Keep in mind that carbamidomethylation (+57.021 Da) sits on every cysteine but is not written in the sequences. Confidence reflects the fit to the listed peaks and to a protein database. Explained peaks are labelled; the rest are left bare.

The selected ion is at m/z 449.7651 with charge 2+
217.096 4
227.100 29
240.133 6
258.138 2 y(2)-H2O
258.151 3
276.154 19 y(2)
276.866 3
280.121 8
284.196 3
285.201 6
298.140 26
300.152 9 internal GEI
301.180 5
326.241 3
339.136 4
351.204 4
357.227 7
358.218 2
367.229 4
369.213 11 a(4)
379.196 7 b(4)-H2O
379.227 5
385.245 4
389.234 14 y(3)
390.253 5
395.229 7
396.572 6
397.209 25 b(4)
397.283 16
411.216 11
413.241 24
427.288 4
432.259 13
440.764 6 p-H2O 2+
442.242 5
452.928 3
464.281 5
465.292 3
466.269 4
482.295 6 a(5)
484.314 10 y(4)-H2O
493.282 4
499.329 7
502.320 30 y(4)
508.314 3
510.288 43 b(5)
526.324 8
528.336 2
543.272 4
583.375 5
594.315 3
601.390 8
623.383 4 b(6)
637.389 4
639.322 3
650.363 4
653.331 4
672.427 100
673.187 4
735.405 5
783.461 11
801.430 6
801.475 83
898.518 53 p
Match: IPGEIIEK
Confidence: 55%
Next best: PIGEIIEK 25%; other 20%

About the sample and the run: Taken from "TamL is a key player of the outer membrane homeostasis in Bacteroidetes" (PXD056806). Sample source (organism): Flavobacterium johnsoniae. Recorded for this sample: medium: CYE medium. The protease used was trypsin. The measurements were made on timsTOF Pro.